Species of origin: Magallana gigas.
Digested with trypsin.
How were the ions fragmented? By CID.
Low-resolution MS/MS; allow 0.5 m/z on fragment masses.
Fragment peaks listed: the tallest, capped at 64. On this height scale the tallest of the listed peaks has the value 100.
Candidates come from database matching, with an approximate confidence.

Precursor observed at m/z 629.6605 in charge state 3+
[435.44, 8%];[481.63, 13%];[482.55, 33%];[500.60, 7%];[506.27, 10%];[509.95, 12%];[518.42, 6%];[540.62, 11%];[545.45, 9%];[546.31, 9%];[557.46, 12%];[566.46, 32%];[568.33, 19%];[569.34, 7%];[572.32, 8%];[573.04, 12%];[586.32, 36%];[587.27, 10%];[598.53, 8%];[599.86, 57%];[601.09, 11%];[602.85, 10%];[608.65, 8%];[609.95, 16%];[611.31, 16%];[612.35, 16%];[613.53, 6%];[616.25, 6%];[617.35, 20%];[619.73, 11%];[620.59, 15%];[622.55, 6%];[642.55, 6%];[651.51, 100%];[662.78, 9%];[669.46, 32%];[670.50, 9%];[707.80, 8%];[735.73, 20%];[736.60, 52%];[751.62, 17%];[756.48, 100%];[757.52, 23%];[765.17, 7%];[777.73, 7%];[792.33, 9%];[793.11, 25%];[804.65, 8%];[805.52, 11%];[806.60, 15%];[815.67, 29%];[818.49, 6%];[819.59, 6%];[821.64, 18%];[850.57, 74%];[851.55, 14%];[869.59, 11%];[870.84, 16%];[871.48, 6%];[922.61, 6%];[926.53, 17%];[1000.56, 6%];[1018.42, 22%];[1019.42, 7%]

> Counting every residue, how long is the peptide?
Length: 16 residues.

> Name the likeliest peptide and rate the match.
AWQSLPDYGISYFIVK
ID confidence: firm

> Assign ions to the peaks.
- y7^2+, 435.44
- y4, 506.27
- b9^2+, 509.95
- y9^2+, 545.45
- b10-H2O^2+, 557.46
- b10^2+, 566.46
- b5-H2O, 568.33
- b5, 586.32
- b5 M+1, 587.27
- y10^2+, 602.85
- b11^2+, 609.95
- y11^2+, 651.51
- y5, 669.46
- y5 M+1, 670.50
- y13^2+, 751.62
- y6, 756.48
- y6 M+1, 757.52
- y14^2+, 815.67
- b14^2+, 821.64
- y7, 869.59
- y8, 926.53
- b9-H2O, 1000.56
- b9, 1018.42
- b9 M+1, 1019.42

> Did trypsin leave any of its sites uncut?
There are none.

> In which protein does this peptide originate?
Fermitin family-like protein 2 (CGI_10011808, K1QAR9), residues 580 to 595.

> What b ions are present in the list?
b5, b9, b10, b11 and b14.

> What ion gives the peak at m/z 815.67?
m/z 815.67 is y14^2+: the last 14 residues (QSLPDYGISYFIVK), charge 2+.